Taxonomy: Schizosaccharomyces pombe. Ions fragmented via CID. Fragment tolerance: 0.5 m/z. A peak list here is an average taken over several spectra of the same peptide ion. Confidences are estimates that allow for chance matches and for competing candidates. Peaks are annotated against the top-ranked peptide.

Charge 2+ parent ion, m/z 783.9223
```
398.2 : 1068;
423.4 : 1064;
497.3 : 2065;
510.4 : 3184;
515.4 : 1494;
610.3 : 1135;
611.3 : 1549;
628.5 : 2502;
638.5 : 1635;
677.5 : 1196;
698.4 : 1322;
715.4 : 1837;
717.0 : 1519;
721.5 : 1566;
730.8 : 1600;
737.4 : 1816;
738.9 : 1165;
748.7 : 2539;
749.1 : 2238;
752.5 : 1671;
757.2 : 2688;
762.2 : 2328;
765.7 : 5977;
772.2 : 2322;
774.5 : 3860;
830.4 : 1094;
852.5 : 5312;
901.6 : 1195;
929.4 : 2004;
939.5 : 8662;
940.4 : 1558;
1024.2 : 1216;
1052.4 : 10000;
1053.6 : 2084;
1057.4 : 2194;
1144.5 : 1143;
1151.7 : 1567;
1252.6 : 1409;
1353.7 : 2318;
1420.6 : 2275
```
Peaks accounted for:
- b4-H2O, 398.2
- y3, 423.4
- b5-H2O, 497.3
- y4, 510.4
- b5, 515.4
- b6-H2O, 610.3
- b6-NH3, 611.3
- b6, 628.5
- y5, 638.5
- y12²⁺, 677.5
- b7-NH3, 698.4
- b7, 715.4
- y6, 737.4
- parent-H2O²⁺, 774.5
- b8, 830.4
- y7, 852.5
- b9, 929.4
- y8, 939.5
- y8+i, 940.4
- y9, 1052.4
- y9+i, 1053.6
- b10, 1057.4
- b11, 1144.5
- y10, 1151.7
- y11, 1252.6
- y12, 1353.7
- b13, 1420.6
Matches:
  NVTTVLSDVQSYLK (confidence 99%)
Modifications: none; Chemical formula: C69H115N17O24; Matched intensity: 71%; Bond coverage: 11 of 13; From protein: Uncharacterized exonuclease C637.09 (SPAC637.09, O94443); Residues: 333-346; Organism: Schizosaccharomyces pombe; Order not shown by the fragments: N1-V2, Y12-L13